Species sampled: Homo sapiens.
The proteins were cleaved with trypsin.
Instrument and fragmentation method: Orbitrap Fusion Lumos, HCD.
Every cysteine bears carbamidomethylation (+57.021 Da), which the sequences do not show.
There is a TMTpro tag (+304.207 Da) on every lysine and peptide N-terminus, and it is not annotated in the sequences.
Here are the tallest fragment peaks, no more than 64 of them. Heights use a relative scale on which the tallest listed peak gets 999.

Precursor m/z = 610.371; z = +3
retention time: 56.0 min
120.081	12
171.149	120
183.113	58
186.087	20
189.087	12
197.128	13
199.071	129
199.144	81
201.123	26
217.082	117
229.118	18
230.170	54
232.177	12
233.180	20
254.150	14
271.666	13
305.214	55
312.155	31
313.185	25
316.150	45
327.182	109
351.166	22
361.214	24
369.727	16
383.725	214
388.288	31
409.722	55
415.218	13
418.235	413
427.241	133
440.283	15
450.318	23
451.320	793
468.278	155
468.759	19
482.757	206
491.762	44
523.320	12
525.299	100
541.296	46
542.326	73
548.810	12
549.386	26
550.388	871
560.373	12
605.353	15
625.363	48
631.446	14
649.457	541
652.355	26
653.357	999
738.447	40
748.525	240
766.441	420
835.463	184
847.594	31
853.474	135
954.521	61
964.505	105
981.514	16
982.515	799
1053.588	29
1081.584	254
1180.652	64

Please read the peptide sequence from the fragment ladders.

The uncharged mass of the precursor at m/z 610.371 (3+) is 1828.091 Da.

Series: y; read from: C-terminus; start: water plus a proton (19.018):
y1 451.320: +432.302 = K(+304.21)
y2 550.388: +99.068 = V
y3 649.457: +99.069 = V
y4 748.525: +99.068 = V
y5 847.594: +99.069 = V
Gap between the last y ion and the whole peptide (MH+): 981.50 = a stretch of undetermined residues

b fragments, read from the N-terminus, starting with one proton (1.007):
b1 468.278: +467.271 = Y with the terminal +304.21
b2 525.299: +57.021 = G
b3 653.357: +128.058 = Q
b4 766.441: +113.084 = L/I
b5 853.474: +87.033 = S
b6 982.515: +129.041 = E
b7 1081.584: +99.069 = V
b8 1180.652: +99.068 = V
Last b ion to MH+ minus water: 630.44 = a stretch of undetermined residues

Answer: the peptide is YGQISEVVVVK, with calculated mass 1828.096 Da. The steps do not tell L from I, so the letters chosen there are not shown by the ladders.

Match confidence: 99%
Ion assignments:
  171.149 int(VV-CO)
  183.113 int(IS-H2O)
  186.087 int(GQ)
  189.087 int(SE-CO)
  199.071 int(SE-H2O)
  199.144 int(VV)
  201.123 int(IS)
  217.082 int(SE)
  229.118 int(EV)
  305.214 whole tag
  316.150 int(SEV)
  415.218 int(SEVV)
  440.283 a1
  451.320 y1
  468.278 b1
  525.299 b2
  550.388 y2
  625.363 a3
  631.446 y3-H2O
  649.457 y3
  653.357 b3
  738.447 a4
  748.525 y4
  766.441 b4
  835.463 b5-H2O
  847.594 y5
  853.474 b5
  954.521 a6
  964.505 b6-H2O
  982.515 b6
  1053.588 a7
  1081.584 b7
  1180.652 b8